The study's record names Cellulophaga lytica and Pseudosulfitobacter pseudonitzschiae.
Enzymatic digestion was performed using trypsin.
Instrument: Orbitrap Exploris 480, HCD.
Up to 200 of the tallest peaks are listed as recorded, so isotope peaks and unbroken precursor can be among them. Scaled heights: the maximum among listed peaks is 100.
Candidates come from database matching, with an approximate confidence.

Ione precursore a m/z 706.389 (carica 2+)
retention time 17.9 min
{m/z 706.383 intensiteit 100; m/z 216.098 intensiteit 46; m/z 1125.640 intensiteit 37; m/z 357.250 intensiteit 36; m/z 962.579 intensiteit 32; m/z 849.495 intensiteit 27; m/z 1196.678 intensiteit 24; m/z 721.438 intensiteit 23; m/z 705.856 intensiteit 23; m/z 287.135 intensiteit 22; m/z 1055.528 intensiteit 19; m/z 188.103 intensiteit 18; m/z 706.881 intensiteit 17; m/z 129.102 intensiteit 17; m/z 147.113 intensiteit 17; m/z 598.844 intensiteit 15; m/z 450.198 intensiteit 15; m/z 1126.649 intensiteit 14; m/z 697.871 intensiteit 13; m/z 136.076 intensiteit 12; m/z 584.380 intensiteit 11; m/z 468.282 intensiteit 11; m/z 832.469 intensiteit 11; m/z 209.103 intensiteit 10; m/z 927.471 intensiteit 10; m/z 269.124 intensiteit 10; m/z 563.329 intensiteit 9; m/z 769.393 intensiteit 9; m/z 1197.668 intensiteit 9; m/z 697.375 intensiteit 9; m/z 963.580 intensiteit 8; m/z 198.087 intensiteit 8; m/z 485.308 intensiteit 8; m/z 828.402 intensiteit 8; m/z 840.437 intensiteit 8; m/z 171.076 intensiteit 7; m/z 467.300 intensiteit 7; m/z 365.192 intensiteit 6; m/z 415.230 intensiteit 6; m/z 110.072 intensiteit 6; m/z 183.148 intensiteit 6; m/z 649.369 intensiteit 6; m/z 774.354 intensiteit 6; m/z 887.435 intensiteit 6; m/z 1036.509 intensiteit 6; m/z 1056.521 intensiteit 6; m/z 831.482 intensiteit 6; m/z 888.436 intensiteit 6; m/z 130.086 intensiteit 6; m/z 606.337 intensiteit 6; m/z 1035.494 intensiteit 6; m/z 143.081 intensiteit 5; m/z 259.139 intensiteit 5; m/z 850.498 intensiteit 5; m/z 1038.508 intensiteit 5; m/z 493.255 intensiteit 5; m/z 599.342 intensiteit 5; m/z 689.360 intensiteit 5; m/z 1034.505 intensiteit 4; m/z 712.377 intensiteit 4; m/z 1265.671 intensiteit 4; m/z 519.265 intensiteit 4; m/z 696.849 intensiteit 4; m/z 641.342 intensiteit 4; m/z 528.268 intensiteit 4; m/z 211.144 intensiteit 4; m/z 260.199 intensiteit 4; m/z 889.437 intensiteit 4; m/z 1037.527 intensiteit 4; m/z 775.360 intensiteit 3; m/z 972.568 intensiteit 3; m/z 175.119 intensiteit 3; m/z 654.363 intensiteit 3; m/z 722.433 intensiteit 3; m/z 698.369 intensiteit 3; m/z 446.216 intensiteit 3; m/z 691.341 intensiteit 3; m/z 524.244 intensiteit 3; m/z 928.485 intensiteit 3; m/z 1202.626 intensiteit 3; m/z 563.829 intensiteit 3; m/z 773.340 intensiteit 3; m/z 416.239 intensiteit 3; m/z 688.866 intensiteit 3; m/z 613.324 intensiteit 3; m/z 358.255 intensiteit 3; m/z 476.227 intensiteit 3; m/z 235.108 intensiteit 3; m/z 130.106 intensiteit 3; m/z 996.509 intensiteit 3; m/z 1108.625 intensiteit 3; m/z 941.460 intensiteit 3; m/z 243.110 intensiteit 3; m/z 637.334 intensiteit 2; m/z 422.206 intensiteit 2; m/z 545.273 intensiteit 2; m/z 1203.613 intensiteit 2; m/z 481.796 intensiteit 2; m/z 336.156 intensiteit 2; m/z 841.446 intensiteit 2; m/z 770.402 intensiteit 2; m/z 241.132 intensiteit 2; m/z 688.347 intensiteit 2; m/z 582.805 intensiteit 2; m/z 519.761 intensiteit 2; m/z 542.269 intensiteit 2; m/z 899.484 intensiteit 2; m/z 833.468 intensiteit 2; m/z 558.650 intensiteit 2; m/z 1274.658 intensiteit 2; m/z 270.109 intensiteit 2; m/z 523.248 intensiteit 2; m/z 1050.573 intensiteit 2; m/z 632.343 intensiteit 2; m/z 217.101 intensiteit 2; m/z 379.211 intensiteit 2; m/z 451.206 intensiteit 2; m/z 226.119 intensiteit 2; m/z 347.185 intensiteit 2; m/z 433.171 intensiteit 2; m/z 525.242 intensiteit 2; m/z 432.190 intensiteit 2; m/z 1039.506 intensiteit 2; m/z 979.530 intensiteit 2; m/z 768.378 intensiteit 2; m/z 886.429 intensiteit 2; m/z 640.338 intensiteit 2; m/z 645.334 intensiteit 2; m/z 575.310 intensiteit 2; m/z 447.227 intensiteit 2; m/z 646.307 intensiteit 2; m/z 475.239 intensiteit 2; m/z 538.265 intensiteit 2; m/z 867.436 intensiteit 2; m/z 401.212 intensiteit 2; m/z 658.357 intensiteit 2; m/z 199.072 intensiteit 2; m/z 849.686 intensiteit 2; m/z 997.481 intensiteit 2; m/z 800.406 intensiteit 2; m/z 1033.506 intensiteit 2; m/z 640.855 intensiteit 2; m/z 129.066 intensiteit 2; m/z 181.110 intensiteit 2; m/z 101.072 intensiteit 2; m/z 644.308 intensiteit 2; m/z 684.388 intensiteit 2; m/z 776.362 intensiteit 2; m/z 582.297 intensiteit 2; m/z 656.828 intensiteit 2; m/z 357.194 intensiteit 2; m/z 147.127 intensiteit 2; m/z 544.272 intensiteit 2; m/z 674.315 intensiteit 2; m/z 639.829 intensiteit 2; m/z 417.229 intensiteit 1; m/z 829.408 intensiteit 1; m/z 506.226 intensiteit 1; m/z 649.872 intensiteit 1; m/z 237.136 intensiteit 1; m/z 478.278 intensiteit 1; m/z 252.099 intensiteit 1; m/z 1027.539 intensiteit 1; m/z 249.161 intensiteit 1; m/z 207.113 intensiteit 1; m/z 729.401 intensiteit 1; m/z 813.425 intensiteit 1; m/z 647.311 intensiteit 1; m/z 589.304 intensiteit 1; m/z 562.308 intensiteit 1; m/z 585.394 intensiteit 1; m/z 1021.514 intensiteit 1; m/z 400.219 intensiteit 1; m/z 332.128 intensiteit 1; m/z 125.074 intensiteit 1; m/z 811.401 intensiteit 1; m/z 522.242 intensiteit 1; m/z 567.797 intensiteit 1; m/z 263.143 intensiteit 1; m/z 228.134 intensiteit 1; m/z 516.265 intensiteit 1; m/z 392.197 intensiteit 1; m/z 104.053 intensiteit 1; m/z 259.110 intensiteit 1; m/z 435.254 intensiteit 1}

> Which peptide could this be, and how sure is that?
1) NTAYIQHVQPIK (almost certain)

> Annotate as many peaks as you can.
immonium Q at 101.072, immonium H at 110.072, y1-H2O at 129.102, y1-NH3 at 130.086, y1-H2O iso1 at 130.106, immonium Y at 136.076, y1 at 147.113, int(PI-CO) at 183.148, a2 at 188.103, b2-H2O at 198.087, b2-NH3 at 199.072, int(AY-CO) at 207.113, int(PI) at 211.144, b2 at 216.098, b2 iso1 at 217.101, int(QP) at 226.119, int(VQ) at 228.134, int(AY) at 235.108, int(HV) at 237.136, a3 at 259.139, y2 at 260.199, b3-H2O at 269.124, b3-NH3 at 270.109, b3 at 287.135, int(TAY) at 336.156, y3 at 357.250, y3 iso1 at 358.255, int(QHV) at 365.192, int(IQH) at 379.211, a4 at 422.206, b4-H2O at 432.190, b4-NH3 at 433.171, b4 at 450.198, b4 iso1 at 451.206, y4-H2O at 467.300, y4-NH3 at 468.282, int(IQHV) at 478.278, y8++ at 481.796, y4 at 485.308, int(QHVQ) at 493.255, b9-H2O++ at 519.265, b9++ at 528.268, int(YIQH) at 542.269, b5-H2O at 545.273, y9++ at 563.329, y9++ iso1 at 563.829, y5 at 584.380, y10++ at 598.844, y10++ iso1 at 599.342, y11-NH3++ at 640.855, y11++ at 649.369, y11++ iso1 at 649.872, b6-NH3 at 674.315, b6 at 691.341, prec-NH3++ at 697.871, prec-NH3++ iso1 at 698.369, y6 at 721.438, a7 at 800.406, b7 at 828.402, b7 iso1 at 829.408, y7-NH3 at 832.469, y7-NH3 iso1 at 833.468, y7 at 849.495, y7 iso1 at 850.498, b8 at 927.471, y8 at 962.579, y8 iso1 at 963.580, a9 at 1027.539, b9-H2O at 1037.527, b9-NH3 at 1038.508, b9-NH3 iso1 at 1039.506, b9 at 1055.528, y9-NH3 at 1108.625, y9 at 1125.640, y9 iso1 at 1126.649, y10 at 1196.678, b11 at 1265.671

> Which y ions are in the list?
y1, y2, y3, y4, y5, y6, y7, y8, y9, y10 and y11.